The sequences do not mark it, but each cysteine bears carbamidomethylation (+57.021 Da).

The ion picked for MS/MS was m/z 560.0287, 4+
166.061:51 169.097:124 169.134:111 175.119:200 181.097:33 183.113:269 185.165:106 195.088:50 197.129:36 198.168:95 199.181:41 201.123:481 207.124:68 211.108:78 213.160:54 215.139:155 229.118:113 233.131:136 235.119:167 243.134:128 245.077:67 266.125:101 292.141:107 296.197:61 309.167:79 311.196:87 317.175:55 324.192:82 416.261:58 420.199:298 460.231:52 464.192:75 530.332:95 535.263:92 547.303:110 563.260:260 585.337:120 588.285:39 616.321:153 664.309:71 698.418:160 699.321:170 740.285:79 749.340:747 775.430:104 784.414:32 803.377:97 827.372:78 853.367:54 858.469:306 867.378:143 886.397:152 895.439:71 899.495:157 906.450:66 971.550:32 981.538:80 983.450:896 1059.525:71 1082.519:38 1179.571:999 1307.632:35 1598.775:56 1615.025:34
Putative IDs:
1) EVIEPAPGHQPVPHWVCER 99%
Modifications: only the fixed ones
Monoisotopic mass: 2236.0848 Da
Precursor mass error: +0.4 ppm
Intensity explained: 65%
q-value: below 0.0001
Neutral mass: 2236.086 Da
Order not shown by the fragments: E1-V2, I3-A6, P7-H9, C17-E18
Ion assignments:
- y1, 175.119
- y3, 464.192
- y4, 563.260
- y5, 749.340
- y6, 886.397
- y7, 983.450
- y8, 1082.519
- y9, 1179.571
- y10, 1307.632
- y13, 1598.775
- b2, 229.118
- b2-H2O, 211.108
- b3-H2O, 324.192
- a2, 201.123
- internal-PA, 169.097
- internal-PV-CO, 169.134
- internal-VI-CO, 185.165
- internal-GH, 195.088
- internal-PV, 197.129
- internal-PH-CO, 207.124
- internal-VI, 213.160
- internal-IE-CO, 215.139
- internal-PH, 235.119
- internal-IE, 243.134
- internal-HQ, 266.125
- internal-PGH, 292.141
- internal-PGHQ, 420.199
- internal-PAPGH, 460.231
- internal-PAPGHQ, 588.285
- internal-PGHQPV, 616.321

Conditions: Species: Schistosoma mansoni. Sample conditions: material: esophageal fragment; time: adult, 45 days after mouse infection. Protease: trypsin.